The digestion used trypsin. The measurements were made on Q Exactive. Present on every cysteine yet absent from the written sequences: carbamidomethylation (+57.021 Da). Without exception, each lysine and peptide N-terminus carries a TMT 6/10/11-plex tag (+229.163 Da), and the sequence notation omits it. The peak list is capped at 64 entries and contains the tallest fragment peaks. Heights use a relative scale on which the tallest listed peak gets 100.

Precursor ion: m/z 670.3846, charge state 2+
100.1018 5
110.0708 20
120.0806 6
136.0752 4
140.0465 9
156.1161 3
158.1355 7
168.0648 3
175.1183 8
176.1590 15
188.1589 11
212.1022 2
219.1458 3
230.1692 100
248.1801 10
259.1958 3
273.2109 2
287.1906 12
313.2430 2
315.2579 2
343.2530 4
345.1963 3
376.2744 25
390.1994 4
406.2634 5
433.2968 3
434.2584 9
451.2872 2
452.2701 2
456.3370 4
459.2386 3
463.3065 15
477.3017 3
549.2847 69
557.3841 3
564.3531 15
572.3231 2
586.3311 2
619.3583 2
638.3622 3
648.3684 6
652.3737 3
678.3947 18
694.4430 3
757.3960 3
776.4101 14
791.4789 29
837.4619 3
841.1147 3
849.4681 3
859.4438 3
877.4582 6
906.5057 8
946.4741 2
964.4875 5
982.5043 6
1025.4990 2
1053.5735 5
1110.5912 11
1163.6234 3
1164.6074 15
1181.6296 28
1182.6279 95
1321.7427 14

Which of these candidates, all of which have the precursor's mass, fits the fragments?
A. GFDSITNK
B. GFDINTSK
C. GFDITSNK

The answer is GFDINTSK, option B.

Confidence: 0.99
Fragment matches: 120.08 immonium F | 230.17 whole tag | 259.20 a1 | 287.19 b1 | 376.27 y1 | 406.26 a2 | 434.26 b2 | 463.31 y2 | 549.28 b3 | 564.35 y3 | 678.39 y4 | 776.41 b5 | 791.48 y5 | 849.47 a6 | 859.44 b6-18 | 877.46 b6 | 906.51 y6 | 946.47 b7-18 | 964.49 b7 | 1053.57 y7